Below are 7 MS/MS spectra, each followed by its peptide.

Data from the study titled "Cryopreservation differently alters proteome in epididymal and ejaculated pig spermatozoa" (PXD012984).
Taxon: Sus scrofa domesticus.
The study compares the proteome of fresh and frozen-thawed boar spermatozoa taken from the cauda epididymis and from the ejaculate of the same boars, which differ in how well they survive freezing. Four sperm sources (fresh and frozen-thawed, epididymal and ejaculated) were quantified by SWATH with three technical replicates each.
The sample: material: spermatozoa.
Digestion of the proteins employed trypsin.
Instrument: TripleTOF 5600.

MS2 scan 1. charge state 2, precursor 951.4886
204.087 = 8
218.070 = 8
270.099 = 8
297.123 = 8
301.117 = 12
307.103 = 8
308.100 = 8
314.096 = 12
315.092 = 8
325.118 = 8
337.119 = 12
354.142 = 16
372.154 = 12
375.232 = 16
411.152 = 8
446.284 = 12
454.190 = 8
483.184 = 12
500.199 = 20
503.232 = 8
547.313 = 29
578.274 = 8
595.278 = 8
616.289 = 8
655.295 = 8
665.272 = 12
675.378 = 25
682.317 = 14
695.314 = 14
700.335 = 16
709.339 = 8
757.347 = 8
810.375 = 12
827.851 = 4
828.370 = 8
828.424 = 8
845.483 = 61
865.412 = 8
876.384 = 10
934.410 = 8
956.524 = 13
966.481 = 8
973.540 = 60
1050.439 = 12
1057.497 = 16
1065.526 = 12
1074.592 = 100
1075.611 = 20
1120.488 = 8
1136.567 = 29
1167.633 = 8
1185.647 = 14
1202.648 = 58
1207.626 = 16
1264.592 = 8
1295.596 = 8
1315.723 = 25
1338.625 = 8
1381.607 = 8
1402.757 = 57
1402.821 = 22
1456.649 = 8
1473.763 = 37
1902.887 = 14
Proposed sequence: GGGEQASLQTQGLQTASLR
Confidence: 0.85
Close rivals: GGGEAQSLQTQGLQTASLR, probability 0.10
Precursor error: +1.3 ppm
Taxon: Sus scrofa
Assignments, assuming the first:
204.087 = 8 none
218.070 = 8 none
270.099 = 8 none
297.123 = 8 none
301.117 = 12 b(4)
307.103 = 8 none
308.100 = 8 none
314.096 = 12 none
315.092 = 8 none
325.118 = 8 none
337.119 = 12 none
354.142 = 16 none
372.154 = 12 internal-GGEQ
375.232 = 16 y(3)
411.152 = 8 none
446.284 = 12 none
454.190 = 8 none
483.184 = 12 b(6)-NH3
500.199 = 20 none
503.232 = 8 none
547.313 = 29 y(5)
578.274 = 8 none
595.278 = 8 none
616.289 = 8 none
655.295 = 8 none
665.272 = 12 none
675.378 = 25 y(6)
682.317 = 14 b(8)-H2O
695.314 = 14 none
700.335 = 16 b(8)
709.339 = 8 none
757.347 = 8 none
810.375 = 12 b(9)-H2O
827.851 = 4 none
828.370 = 8 b(9)
828.424 = 8 none
845.483 = 61 y(8)
865.412 = 8 none
876.384 = 10 none
934.410 = 8 none
956.524 = 13 y(9)-NH3
966.481 = 8 none
973.540 = 60 y(9)
1050.439 = 12 none
1057.497 = 16 b(11)
1065.526 = 12 none
1074.592 = 100 y(10)
1075.611 = 20 none
1120.488 = 8 none
1136.567 = 29 none
1167.633 = 8 none
1185.647 = 14 none
1202.648 = 58 y(11)
1207.626 = 16 none
1264.592 = 8 none
1295.596 = 8 none
1315.723 = 25 y(12)
1338.625 = 8 b(14)-NH3
1381.607 = 8 none
1402.757 = 57 y(13)
1402.821 = 22 none
1456.649 = 8 none
1473.763 = 37 none
1902.887 = 14 none

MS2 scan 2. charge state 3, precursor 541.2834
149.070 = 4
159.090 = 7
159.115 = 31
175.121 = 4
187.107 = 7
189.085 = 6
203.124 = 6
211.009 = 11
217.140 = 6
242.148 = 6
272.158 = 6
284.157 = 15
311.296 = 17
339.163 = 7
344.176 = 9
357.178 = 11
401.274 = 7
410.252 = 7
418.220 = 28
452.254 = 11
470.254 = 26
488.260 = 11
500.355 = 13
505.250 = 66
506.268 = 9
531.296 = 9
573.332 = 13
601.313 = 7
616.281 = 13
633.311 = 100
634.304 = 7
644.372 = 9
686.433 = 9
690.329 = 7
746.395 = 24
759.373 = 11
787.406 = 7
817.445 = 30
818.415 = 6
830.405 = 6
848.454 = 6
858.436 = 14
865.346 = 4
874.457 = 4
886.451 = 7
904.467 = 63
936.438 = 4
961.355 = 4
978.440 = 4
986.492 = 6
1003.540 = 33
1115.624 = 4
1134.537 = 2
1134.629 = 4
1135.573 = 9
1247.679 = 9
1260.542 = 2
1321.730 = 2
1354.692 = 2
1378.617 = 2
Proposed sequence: SVSTLMVSALQSGWR
Confidence: 0.99
Close rivals: none
Precursor error: -0.6 ppm
Assignments:
149.070 = 4 none
159.090 = 7 imm(W)
159.115 = 31 a(2)
175.121 = 4 y(1)
187.107 = 7 b(2)
189.085 = 6 none
203.124 = 6 none
211.009 = 11 none
217.140 = 6 none
242.148 = 6 none
272.158 = 6 none
284.157 = 15 none
311.296 = 17 none
339.163 = 7 none
344.176 = 9 y(2)-NH3
357.178 = 11 b(4)-H2O
401.274 = 7 none
410.252 = 7 none
418.220 = 28 y(3)
452.254 = 11 none
470.254 = 26 b(5)-H2O
488.260 = 11 none
500.355 = 13 none
505.250 = 66 y(4)
506.268 = 9 none
531.296 = 9 none
573.332 = 13 none
601.313 = 7 b(6)-H2O
616.281 = 13 y(5)-NH3
633.311 = 100 y(5)
634.304 = 7 none
644.372 = 9 none
686.433 = 9 none
690.329 = 7 none
746.395 = 24 y(6)
759.373 = 11 none
787.406 = 7 b(8)-H2O
817.445 = 30 y(7)
818.415 = 6 none
830.405 = 6 none
848.454 = 6 none
858.436 = 14 b(9)-H2O
865.346 = 4 none
874.457 = 4 none
886.451 = 7 y(8)-H2O
904.467 = 63 y(8)
936.438 = 4 none
961.355 = 4 none
978.440 = 4 none
986.492 = 6 y(9)-NH3
1003.540 = 33 y(9)
1115.624 = 4 none
1134.537 = 2 none
1134.629 = 4 none
1135.573 = 9 none
1247.679 = 9 y(11)
1260.542 = 2 none
1321.730 = 2 none
1354.692 = 2 none
1378.617 = 2 none

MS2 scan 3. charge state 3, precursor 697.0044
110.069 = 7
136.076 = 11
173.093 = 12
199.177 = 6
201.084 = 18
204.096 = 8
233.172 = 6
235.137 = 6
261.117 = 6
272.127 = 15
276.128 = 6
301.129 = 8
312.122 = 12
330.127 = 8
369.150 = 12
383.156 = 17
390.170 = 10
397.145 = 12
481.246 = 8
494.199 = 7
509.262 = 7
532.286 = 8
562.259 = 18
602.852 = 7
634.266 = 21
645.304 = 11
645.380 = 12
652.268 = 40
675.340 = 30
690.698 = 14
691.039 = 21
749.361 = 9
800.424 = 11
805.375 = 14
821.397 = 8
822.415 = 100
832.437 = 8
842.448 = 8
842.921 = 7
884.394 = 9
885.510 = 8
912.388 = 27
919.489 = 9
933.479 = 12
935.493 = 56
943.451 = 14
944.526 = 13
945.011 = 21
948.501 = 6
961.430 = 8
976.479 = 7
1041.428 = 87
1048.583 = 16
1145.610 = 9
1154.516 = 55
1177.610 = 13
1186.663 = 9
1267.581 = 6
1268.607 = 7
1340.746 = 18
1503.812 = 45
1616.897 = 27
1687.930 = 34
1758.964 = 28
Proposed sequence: DSGHPASPYEIIFLRDSQG
Confidence: 0.99
Close rivals: none
Precursor error: +0.1 ppm
Assignments:
110.069 = 7 imm(H)
136.076 = 11 imm(Y)
173.093 = 12 none
199.177 = 6 none
201.084 = 18 none
204.096 = 8 y(2)
233.172 = 6 none
235.137 = 6 none
261.117 = 6 none
272.127 = 15 none
276.128 = 6 none
301.129 = 8 none
312.122 = 12 none
330.127 = 8 none
369.150 = 12 a(4)
383.156 = 17 none
390.170 = 10 none
397.145 = 12 b(4)
481.246 = 8 none
494.199 = 7 b(5)
509.262 = 7 none
532.286 = 8 internal-FLRD
562.259 = 18 y(5)
602.852 = 7 none
634.266 = 21 b(7)-H2O
645.304 = 11 none
645.380 = 12 none
652.268 = 40 b(7)
675.340 = 30 y(6)
690.698 = 14 none
691.039 = 21 none
749.361 = 9 none
800.424 = 11 none
805.375 = 14 y(7)-NH3
821.397 = 8 none
822.415 = 100 y(7)
832.437 = 8 none
842.448 = 8 none
842.921 = 7 none
884.394 = 9 a(9)
885.510 = 8 none
912.388 = 27 b(9)
919.489 = 9 none
933.479 = 12 none
935.493 = 56 y(8)
943.451 = 14 b(17)^2
944.526 = 13 none
945.011 = 21 none
948.501 = 6 none
961.430 = 8 none
976.479 = 7 none
1041.428 = 87 b(10)
1048.583 = 16 y(9)
1145.610 = 9 none
1154.516 = 55 b(11)
1177.610 = 13 y(10)
1186.663 = 9 none
1267.581 = 6 b(12)
1268.607 = 7 none
1340.746 = 18 none
1503.812 = 45 none
1616.897 = 27 none
1687.930 = 34 none
1758.964 = 28 none

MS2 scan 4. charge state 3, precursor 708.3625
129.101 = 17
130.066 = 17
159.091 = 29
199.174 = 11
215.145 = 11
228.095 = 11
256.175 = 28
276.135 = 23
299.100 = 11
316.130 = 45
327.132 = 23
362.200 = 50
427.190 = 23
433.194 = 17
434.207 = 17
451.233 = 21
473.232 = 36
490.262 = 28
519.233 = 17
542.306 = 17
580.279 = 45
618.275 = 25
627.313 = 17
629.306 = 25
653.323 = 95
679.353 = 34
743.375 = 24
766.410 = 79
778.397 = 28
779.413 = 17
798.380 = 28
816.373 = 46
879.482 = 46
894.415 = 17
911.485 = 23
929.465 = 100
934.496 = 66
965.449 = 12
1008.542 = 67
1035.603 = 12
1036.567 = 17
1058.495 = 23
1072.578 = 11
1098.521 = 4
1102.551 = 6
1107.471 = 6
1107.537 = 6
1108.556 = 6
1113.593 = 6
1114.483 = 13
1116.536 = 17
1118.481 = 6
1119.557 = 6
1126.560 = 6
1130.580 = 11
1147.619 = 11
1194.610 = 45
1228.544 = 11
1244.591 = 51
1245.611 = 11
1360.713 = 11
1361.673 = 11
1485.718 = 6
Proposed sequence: SVNGKENSIWELLYQSQK
Confidence: 0.90
Close rivals: none
Precursor error: -1.8 ppm
Assignments:
129.101 = 17 y(1)-H2O
130.066 = 17 none
159.091 = 29 imm(W)
199.174 = 11 none
215.145 = 11 none
228.095 = 11 none
256.175 = 28 none
276.135 = 23 none
299.100 = 11 none
316.130 = 45 internal-WE
327.132 = 23 none
362.200 = 50 y(3)
427.190 = 23 none
433.194 = 17 none
434.207 = 17 none
451.233 = 21 none
473.232 = 36 y(4)-NH3
490.262 = 28 y(4)
519.233 = 17 none
542.306 = 17 none
580.279 = 45 none
618.275 = 25 none
627.313 = 17 none
629.306 = 25 none
653.323 = 95 y(5)
679.353 = 34 b(12)^2
743.375 = 24 none
766.410 = 79 y(6)
778.397 = 28 none
779.413 = 17 none
798.380 = 28 b(8)-H2O
816.373 = 46 b(8)
879.482 = 46 y(7)
894.415 = 17 none
911.485 = 23 none
929.465 = 100 b(9)
934.496 = 66 none
965.449 = 12 none
1008.542 = 67 y(8)
1035.603 = 12 none
1036.567 = 17 none
1058.495 = 23 none
1072.578 = 11 none
1098.521 = 4 b(10)-NH3
1102.551 = 6 none
1107.471 = 6 none
1107.537 = 6 none
1108.556 = 6 none
1113.593 = 6 none
1114.483 = 13 none
1116.536 = 17 none
1118.481 = 6 none
1119.557 = 6 none
1126.560 = 6 none
1130.580 = 11 none
1147.619 = 11 none
1194.610 = 45 y(9)
1228.544 = 11 none
1244.591 = 51 b(11)
1245.611 = 11 none
1360.713 = 11 none
1361.673 = 11 none
1485.718 = 6 none

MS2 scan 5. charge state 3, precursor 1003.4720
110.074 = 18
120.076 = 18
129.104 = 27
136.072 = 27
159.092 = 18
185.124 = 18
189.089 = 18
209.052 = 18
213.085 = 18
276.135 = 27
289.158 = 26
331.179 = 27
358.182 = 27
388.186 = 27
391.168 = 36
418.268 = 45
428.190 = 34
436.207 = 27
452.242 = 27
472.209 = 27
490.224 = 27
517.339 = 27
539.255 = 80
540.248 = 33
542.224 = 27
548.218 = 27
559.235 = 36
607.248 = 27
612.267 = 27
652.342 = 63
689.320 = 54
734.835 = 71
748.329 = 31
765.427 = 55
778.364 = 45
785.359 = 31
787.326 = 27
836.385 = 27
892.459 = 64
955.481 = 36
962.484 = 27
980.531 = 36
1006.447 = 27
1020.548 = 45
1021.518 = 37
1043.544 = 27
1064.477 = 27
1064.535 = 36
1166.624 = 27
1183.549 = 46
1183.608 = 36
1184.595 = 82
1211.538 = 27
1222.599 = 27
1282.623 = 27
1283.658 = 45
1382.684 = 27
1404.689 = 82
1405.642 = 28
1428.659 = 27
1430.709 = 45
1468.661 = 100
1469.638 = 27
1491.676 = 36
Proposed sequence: IAENFQVFDFELSPEDM[Oxidation]NTLLSYNR
Confidence: 0.90
Close rivals: none
Precursor error: +1.1 ppm
Assignments:
110.074 = 18 none
120.076 = 18 none
129.104 = 27 none
136.072 = 27 none
159.092 = 18 none
185.124 = 18 none
189.089 = 18 none
209.052 = 18 none
213.085 = 18 none
276.135 = 27 none
289.158 = 26 y(2)
331.179 = 27 none
358.182 = 27 none
388.186 = 27 none
391.168 = 36 none
418.268 = 45 none
428.190 = 34 none
436.207 = 27 none
452.242 = 27 none
472.209 = 27 none
490.224 = 27 none
517.339 = 27 none
539.255 = 80 y(4)
540.248 = 33 none
542.224 = 27 none
548.218 = 27 none
559.235 = 36 none
607.248 = 27 none
612.267 = 27 none
652.342 = 63 y(5)
689.320 = 54 none
734.835 = 71 y(12)^2
748.329 = 31 none
765.427 = 55 y(6)
778.364 = 45 y(13)^2
785.359 = 31 none
787.326 = 27 none
836.385 = 27 none
892.459 = 64 none
955.481 = 36 none
962.484 = 27 none
980.531 = 36 y(8)
1006.447 = 27 none
1020.548 = 45 none
1021.518 = 37 none
1043.544 = 27 none
1064.477 = 27 none
1064.535 = 36 none
1166.624 = 27 none
1183.549 = 46 none
1183.608 = 36 none
1184.595 = 82 none
1211.538 = 27 none
1222.599 = 27 none
1282.623 = 27 none
1283.658 = 45 none
1382.684 = 27 none
1404.689 = 82 none
1405.642 = 28 none
1428.659 = 27 none
1430.709 = 45 none
1468.661 = 100 y(12)
1469.638 = 27 none
1491.676 = 36 none

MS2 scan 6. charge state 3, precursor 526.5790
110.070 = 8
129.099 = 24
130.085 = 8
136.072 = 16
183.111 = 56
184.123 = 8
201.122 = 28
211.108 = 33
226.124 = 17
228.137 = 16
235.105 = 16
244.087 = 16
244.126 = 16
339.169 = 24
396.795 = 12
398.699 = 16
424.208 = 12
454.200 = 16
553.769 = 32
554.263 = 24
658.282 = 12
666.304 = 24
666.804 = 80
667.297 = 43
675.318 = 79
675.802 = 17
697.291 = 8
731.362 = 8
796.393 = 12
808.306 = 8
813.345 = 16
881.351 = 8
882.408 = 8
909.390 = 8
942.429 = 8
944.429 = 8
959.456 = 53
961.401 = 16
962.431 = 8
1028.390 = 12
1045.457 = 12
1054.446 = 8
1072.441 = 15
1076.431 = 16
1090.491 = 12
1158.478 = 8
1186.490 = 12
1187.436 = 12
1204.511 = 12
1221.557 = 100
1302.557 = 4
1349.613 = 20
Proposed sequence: EVQDFYRDTYNK
Confidence: 0.90
Close rivals: none
Precursor error: -0.4 ppm
Assignments:
110.070 = 8 none
129.099 = 24 none
130.085 = 8 y(1)-NH3
136.072 = 16 none
183.111 = 56 none
184.123 = 8 none
201.122 = 28 a(2)
211.108 = 33 b(2)-H2O
226.124 = 17 none
228.137 = 16 none
235.105 = 16 none
244.087 = 16 none
244.126 = 16 y(2)-NH3
339.169 = 24 b(3)-H2O
396.795 = 12 none
398.699 = 16 y(6)^2
424.208 = 12 none
454.200 = 16 b(4)-H2O
553.769 = 32 y(8)^2
554.263 = 24 none
658.282 = 12 none
666.304 = 24 y(10)-H2O^2
666.804 = 80 y(10)-NH3^2
667.297 = 43 none
675.318 = 79 y(10)^2
675.802 = 17 none
697.291 = 8 none
731.362 = 8 none
796.393 = 12 y(6)
808.306 = 8 none
813.345 = 16 none
881.351 = 8 none
882.408 = 8 none
909.390 = 8 none
942.429 = 8 y(7)-NH3
944.429 = 8 none
959.456 = 53 y(7)
961.401 = 16 none
962.431 = 8 none
1028.390 = 12 none
1045.457 = 12 none
1054.446 = 8 none
1072.441 = 15 none
1076.431 = 16 none
1090.491 = 12 none
1158.478 = 8 none
1186.490 = 12 none
1187.436 = 12 none
1204.511 = 12 y(9)-NH3
1221.557 = 100 y(9)
1302.557 = 4 none
1349.613 = 20 y(10)

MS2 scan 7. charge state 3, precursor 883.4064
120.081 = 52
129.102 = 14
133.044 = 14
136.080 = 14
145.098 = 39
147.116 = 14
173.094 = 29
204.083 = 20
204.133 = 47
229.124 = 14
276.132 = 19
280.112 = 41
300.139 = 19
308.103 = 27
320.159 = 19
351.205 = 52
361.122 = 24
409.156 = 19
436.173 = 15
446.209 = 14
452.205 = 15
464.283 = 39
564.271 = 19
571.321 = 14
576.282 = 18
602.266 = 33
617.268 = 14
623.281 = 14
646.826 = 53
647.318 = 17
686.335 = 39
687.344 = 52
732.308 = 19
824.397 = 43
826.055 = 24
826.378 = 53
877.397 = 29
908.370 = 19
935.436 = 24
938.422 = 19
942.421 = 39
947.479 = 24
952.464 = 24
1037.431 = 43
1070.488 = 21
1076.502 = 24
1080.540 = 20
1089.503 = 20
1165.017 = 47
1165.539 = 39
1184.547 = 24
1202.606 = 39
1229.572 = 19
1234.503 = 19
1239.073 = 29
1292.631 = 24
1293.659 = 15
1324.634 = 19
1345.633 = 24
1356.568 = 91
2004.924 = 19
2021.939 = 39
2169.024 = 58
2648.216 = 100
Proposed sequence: TAFC[Carbamidomethyl]FQGLC[Carbamidomethyl]RDPDKQC[Carbamidomethyl]AELFGK
Confidence: 0.99
Close rivals: none
Precursor error: -0.3 ppm
Assignments:
120.081 = 52 imm(F)
129.102 = 14 y(1)-H2O
133.044 = 14 imm(C(cam))
136.080 = 14 none
145.098 = 39 a(2)
147.116 = 14 none
173.094 = 29 b(2)
204.083 = 20 none
204.133 = 47 y(2)
229.124 = 14 none
276.132 = 19 internal-FQ
280.112 = 41 internal-FC[Carbamidomethyl]-CO
300.139 = 19 none
308.103 = 27 internal-FC[Carbamidomethyl]
320.159 = 19 b(3)
351.205 = 52 y(3)
361.122 = 24 none
409.156 = 19 none
436.173 = 15 none
446.209 = 14 none
452.205 = 15 none
464.283 = 39 y(4)
564.271 = 19 none
571.321 = 14 none
576.282 = 18 none
602.266 = 33 none
617.268 = 14 none
623.281 = 14 none
646.826 = 53 y(11)^2
647.318 = 17 none
686.335 = 39 none
687.344 = 52 none
732.308 = 19 none
824.397 = 43 y(7)
826.055 = 24 none
826.378 = 53 none
877.397 = 29 parent-H2O^3
908.370 = 19 none
935.436 = 24 y(8)-NH3
938.422 = 19 none
942.421 = 39 none
947.479 = 24 none
952.464 = 24 y(8)
1037.431 = 43 none
1070.488 = 21 none
1076.502 = 24 y(18)-NH3^2
1080.540 = 20 y(9)
1089.503 = 20 none
1165.017 = 47 y(19)^2
1165.539 = 39 none
1184.547 = 24 none
1202.606 = 39 none
1229.572 = 19 y(20)-H2O^2
1234.503 = 19 none
1239.073 = 29 none
1292.631 = 24 y(11)
1293.659 = 15 none
1324.634 = 19 none
1345.633 = 24 none
1356.568 = 91 b(11)
2004.924 = 19 y(17)-NH3
2021.939 = 39 y(17)
2169.024 = 58 y(18)
2648.216 = 100 none